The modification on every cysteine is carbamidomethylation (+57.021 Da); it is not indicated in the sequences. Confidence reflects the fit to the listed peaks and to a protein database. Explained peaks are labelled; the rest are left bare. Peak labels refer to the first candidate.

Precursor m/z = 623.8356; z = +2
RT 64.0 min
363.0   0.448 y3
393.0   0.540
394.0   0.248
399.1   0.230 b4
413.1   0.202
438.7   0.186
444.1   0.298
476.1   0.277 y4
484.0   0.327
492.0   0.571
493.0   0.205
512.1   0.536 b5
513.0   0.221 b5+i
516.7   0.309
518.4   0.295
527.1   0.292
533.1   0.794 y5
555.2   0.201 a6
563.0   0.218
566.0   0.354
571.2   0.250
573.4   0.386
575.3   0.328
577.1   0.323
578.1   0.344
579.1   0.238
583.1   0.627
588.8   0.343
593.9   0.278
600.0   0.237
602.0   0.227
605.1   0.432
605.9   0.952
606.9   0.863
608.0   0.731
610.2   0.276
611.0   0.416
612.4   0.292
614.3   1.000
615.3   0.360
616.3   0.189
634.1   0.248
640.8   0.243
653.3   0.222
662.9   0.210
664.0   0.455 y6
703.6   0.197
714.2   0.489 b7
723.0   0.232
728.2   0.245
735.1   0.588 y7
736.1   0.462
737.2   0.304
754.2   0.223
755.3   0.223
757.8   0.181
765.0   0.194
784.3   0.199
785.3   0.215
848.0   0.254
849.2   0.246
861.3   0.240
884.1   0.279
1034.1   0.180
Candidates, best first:
  LVDAIAMGLGMR [very high]
PTMs: none | Calculated mass: 1245.6573 Da | Precursor error: -0.6 ppm | Bonds covered: 6 of 11 | Neutral mass: 1245.657 Da

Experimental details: Enzyme used for proteolysis: trypsin. The experiment used CID for fragmentation. Fragment m/z values are accurate only to about 0.5.